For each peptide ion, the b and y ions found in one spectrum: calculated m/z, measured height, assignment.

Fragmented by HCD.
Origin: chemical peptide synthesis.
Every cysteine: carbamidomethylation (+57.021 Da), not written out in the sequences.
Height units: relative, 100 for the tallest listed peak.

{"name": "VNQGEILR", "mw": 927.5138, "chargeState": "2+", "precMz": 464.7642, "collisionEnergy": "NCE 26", "msms": [[175.1190, 24, "y1"], [214.1186, 33, "b2"], [288.2030, 15, "y2"], [342.1772, 9, "b3"], [358.2085, 9, "y6^2"], [401.2871, 21, "y3"], [415.2299, 27, "y7^2"], [530.3297, 12, "y4"], [587.3511, 88, "y5"], [715.4097, 100, "y6"], [829.4526, 33, "y7"]]}

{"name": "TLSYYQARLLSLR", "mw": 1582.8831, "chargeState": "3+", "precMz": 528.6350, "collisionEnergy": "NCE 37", "msms": [[175.1190, 18, "y1"], [215.1390, 8, "b2"], [288.2030, 1, "y2"], [375.2350, 2, "y3"], [414.7743, 2, "y7^2"], [478.8036, 2, "y8^2"], [488.3191, 3, "y4"], [560.3353, 12, "y9^2"], [601.4032, 4, "y5"], [641.8669, 14, "y10^2"], [685.3830, 100, "y11^2"], [741.9250, 5, "y12^2"]]}

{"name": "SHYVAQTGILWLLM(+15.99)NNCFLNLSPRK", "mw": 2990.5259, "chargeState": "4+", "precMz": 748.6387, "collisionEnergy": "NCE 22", "msms": [[225.0982, 5, "b2"], [357.7165, 5, "y6^2"], [388.1616, 3, "b3"], [422.7010, 8, "b8^2"], [479.2431, 16, "b9^2"], [487.2987, 5, "y4"], [535.7851, 21, "b10^2"], [579.3043, 8, "y14^3"], [624.8295, 8, "y10^2"], [628.8248, 37, "b11^2"], [641.3307, 26, "y15^3"], [679.0254, 24, "y16^3"], [681.8510, 18, "y11^2"], [685.3668, 16, "b12^2"], [686.3256, 11, "b6"], [741.9088, 13, "b13^2"], [755.3687, 53, "y12^2"], [787.3734, 5, "b7"], [811.9107, 100, "y13^2"], [815.4265, 8, "b14^2"], [844.3948, 24, "b8"], [868.4528, 68, "y14^2"], [929.4694, 5, "b16^2"], [957.4789, 47, "b9"], [961.4924, 89, "y15^2"], [1009.4847, 3, "b17^2"], [1018.0344, 32, "y16^2"], [1070.5629, 26, "b10"], [1074.5764, 3, "y17^2"], [1103.0872, 5, "y18^2"], [1256.6422, 8, "b11"]]}

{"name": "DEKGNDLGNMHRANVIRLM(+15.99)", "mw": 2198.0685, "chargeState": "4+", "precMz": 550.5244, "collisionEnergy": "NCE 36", "msms": [[166.0532, 16, "y1"], [245.0768, 13, "b2"], [279.1373, 6, "y2"], [330.1352, 22, "b6^2"], [373.1718, 6, "b3"], [375.8818, 7, "y9^3"], [415.1880, 22, "b8^2"], [419.5620, 7, "y10^3"], [430.1932, 4, "b4"], [435.2384, 7, "y3"], [456.5422, 1, "b12^3"], [457.5763, 6, "y11^3"], [476.5835, 16, "y12^3"], [494.7897, 16, "y8^2"], [514.2781, 14, "y13^3"], [544.2361, 17, "b5"], [548.3225, 12, "y4"], [552.6205, 1, "y14^3"], [563.3191, 58, "y9^2"], [590.6348, 3, "y15^3"], [609.6419, 9, "y16^3"], [628.8394, 33, "y10^2"], [640.9868, 3, "b17^3"], [652.3403, 19, "y17^3"], [659.2631, 81, "b6"], [685.8608, 32, "y11^2"], [714.3716, 100, "y12^2"], [761.4338, 3, "y6"], [770.9136, 6, "y13^2"], [828.4271, 4, "y14^2"], [832.4709, 3, "y7"], [913.9592, 4, "y16^2"], [943.4116, 3, "b9"]]}

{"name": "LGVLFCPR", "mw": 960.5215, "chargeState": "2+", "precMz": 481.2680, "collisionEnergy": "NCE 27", "msms": [[171.1128, 15, "b2"], [175.1190, 1, "y1"], [270.1812, 41, "b3"], [272.1717, 7, "y2"], [290.1390, 3, "y4^2"], [346.6811, 7, "y5^2"], [383.2653, 3, "b4"], [396.2153, 4, "y6^2"], [432.2024, 24, "y3"], [579.2708, 100, "y4"], [692.3549, 97, "y5"], [791.4233, 15, "y6"], [848.4447, 45, "y7"]]}

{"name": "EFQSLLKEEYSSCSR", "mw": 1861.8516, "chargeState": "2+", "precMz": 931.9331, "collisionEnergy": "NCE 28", "msms": [[175.1190, 6, "y1"], [277.1183, 4, "b2"], [405.1768, 6, "b3"], [492.2089, 12, "b4"], [509.2137, 8, "y4"], [573.2482, 5, "y9^2"], [596.2457, 24, "y5"], [605.2930, 17, "b5"], [718.3770, 22, "b6"], [729.8483, 20, "y12^2"], [759.3090, 34, "y6"], [793.8776, 31, "y13^2"], [867.4118, 24, "y14^2"], [888.3516, 36, "y7"], [975.5146, 8, "b8"], [1017.3942, 100, "y8"], [1104.5571, 7, "b9"], [1145.4891, 84, "y9"], [1258.5732, 80, "y10"], [1267.6205, 5, "b10"], [1371.6573, 8, "y11"], [1458.6893, 6, "y12"]]}

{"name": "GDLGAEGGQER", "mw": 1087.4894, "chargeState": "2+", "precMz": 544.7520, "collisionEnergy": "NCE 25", "msms": [[173.0557, 4, "b2"], [175.1190, 5, "y1"], [286.1397, 18, "b3"], [304.1616, 5, "y2"], [338.1565, 2, "y6^2"], [343.1612, 17, "b4"], [373.6750, 4, "y7^2"], [402.1858, 7, "y8^2"], [414.1983, 36, "b5"], [432.2201, 3, "y3"], [458.7278, 61, "y9^2"], [489.2416, 17, "y4"], [516.2413, 3, "y10^2"], [543.2409, 27, "b6"], [546.2631, 100, "y5"], [600.2624, 5, "b7"], [657.2839, 7, "b8"], [675.3057, 93, "y6"], [746.3428, 42, "y7"], [785.3424, 4, "b9"], [803.3642, 98, "y8"], [914.3850, 2, "b10"], [916.4483, 4, "y9"]]}

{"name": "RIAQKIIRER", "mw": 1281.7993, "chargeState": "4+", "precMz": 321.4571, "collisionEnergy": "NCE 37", "msms": [[175.1190, 57, "y1"], [230.6350, 6, "y3^2"], [270.1924, 100, "b2"], [287.1770, 36, "y4^2"], [304.1616, 24, "y2"], [341.2296, 62, "b3"], [343.7190, 90, "y5^2"], [407.7665, 36, "y6^2"], [460.2627, 4, "y3"], [469.2881, 13, "b4"], [471.7958, 6, "y7^2"], [507.3144, 2, "y8^2"], [573.3467, 9, "y4"], [597.3831, 3, "b5"], [686.4308, 4, "y5"]]}

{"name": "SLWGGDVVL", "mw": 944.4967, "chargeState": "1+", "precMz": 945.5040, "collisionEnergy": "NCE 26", "msms": [[201.1234, 2, "b2"], [231.1703, 4, "y2"], [330.2387, 2, "y3"], [387.2027, 12, "b3"], [444.2242, 13, "b4"], [501.2456, 9, "b5"], [502.2871, 2, "y5"], [559.3086, 8, "y6"], [616.2725, 50, "b6"], [715.3409, 100, "b7"], [745.3879, 28, "y7"], [814.4094, 57, "b8"]]}